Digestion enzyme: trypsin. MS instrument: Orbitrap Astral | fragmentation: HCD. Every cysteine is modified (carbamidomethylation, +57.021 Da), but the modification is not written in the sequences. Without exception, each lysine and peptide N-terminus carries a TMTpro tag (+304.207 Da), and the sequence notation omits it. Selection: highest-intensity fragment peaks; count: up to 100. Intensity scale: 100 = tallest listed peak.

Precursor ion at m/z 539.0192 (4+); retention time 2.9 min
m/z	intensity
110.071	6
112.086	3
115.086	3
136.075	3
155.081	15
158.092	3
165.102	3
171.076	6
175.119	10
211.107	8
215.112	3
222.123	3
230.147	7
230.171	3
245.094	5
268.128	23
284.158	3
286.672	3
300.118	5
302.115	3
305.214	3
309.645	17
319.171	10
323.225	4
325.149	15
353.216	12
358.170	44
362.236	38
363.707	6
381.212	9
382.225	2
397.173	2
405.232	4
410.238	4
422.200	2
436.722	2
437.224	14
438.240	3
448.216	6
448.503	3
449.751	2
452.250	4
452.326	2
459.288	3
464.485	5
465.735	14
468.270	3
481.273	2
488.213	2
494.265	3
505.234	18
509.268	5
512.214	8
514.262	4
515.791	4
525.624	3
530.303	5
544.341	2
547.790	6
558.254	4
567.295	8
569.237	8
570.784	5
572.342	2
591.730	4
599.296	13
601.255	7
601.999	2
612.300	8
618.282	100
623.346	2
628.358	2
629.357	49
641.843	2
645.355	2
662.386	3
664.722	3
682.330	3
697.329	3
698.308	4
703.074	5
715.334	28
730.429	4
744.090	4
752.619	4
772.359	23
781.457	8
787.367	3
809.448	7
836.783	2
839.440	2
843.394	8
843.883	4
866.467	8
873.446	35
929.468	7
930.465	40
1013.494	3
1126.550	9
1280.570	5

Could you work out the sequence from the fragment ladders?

Precursor record: m/z 539.0192 | charge 4+ | neutral mass 2152.048 Da.

Take water plus a proton (19.018) as the start and read the y series from the C-terminus:
y1 175.119: +156.101 = R
y3 319.171: +144.052 = possibly G + S (order not shown)
y4 448.216: +129.045 = E
y5 505.234: +57.018 = G
y6 618.282: +113.048 = P(+15.99)
y7 715.334: +97.052 = P
y8 772.359: +57.025 = G
y9 843.394: +71.035 = A
y11 1013.494: +170.100 = possibly A + V, or G + L/I (order not shown)
y12 1126.550: +113.056 = P(+15.99)
From the end of the y ladder to the whole peptide (MH+): 1026.50 = an unassigned stretch

b ions: N-terminus first, starting mass one proton (1.007):
b1 362.236: +361.229 = G with the terminal +304.21
b2 459.288: +97.052 = P
b3 572.342: +113.054 = P(+15.99)
b4 629.357: +57.015 = G
b6 873.446: +244.089 = possibly D + E, or M(+15.99) + P (order not shown)
b7 930.465: +57.019 = G

Between the cleavages of b 930.465 and y 1126.550, by the precursor mass: 97.05 = P

Combined: GPP[Oxidation]G[244.089]GPP[Oxidation][170.100]AGPP[Oxidation]GE[144.052]R. These steps give only the mass of each gap.

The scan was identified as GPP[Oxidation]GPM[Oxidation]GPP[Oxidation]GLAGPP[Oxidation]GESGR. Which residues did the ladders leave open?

PM[Oxidation] weighs 244.088, for the gap of 244.089.
GL weighs 170.106, for the gap of 170.100.
SG weighs 144.053, for the gap of 144.052.
The peptide's calculated mass is 2152.054 Da.

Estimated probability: 85%
Peak labels: 112.086 (R-NH3 immonium) | 155.081 (int GP) | 158.092 (y1-NH3) | 171.076 (int P[Oxidation]G) | 175.119 (y1) | 211.107 (int PP[Oxidation]) | 215.112 (y2-NH3) | 245.094 (int PM[Oxidation]) | 268.128 (int PP[Oxidation]G) | 284.158 (int P[Oxidation]GL) | 300.118 (int P[Oxidation]GE) | 302.115 (int GPM[Oxidation]) | 305.214 (whole tag) | 309.645 (y6^2+) | 319.171 (y3) | 325.149 (int GPP[Oxidation]G) | 358.170 (y7^2+) | 362.236 (b1) | 381.212 (int PP[Oxidation]GL) | 397.173 (int PP[Oxidation]GE) | 422.200 (y9^2+) | 448.216 (y4) | 452.250 (int PP[Oxidation]GLA) | 459.288 (b2) | 488.213 (y5-NH3) | 505.234 (y5) | 509.268 (int PP[Oxidation]GLAG) | 512.214 (int PP[Oxidation]GPM[Oxidation]) | 544.341 (a3) | 569.237 (int PP[Oxidation]GPM[Oxidation]G) | 572.342 (b3) | 601.255 (y6-NH3) | 612.300 (y13^2+) | 618.282 (y6) | 629.357 (b4) | 697.329 (y7-H2O) | 698.308 (y7-NH3) | 715.334 (y7) | 772.359 (y8) | 809.448 (b6-CH4SO) | 843.394 (y9) | 866.467 (b7-CH4SO) | 873.446 (b6) | 930.465 (b7) | 1013.494 (y11) | 1126.550 (y12)